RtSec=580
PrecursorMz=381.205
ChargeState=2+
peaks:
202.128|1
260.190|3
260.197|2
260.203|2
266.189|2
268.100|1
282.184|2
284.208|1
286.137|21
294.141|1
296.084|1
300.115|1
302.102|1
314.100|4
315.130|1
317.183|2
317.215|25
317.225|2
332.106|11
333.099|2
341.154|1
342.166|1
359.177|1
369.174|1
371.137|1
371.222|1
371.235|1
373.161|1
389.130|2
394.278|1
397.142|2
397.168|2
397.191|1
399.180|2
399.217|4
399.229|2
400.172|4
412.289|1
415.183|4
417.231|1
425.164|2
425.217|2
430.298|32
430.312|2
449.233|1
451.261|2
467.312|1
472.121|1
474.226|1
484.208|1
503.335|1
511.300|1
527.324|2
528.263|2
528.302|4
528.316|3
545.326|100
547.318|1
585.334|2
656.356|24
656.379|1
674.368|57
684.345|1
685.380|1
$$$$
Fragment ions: 260.197 is y2 +IK, 317.215 is y3 +G, 430.298 is y4 +I, 545.326 is y5 +D, 674.368 is y6 +E, 332.106 is b3 +SED, 412.289 is y4-H2O, 528.302 is y5-NH3, 656.356 is y6-H2O, 314.100 is b3-H2O, 286.137 is internal DIG
Proposed peptides:
  SEDIGIK 50%
  SEDLGIK 50%

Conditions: organism=Caulobacter vibrioides. Sample conditions: material: whole cells (total protein fraction). Proteins were cut into peptides with trypsin. Mass spectrometer used: timsTOF Pro.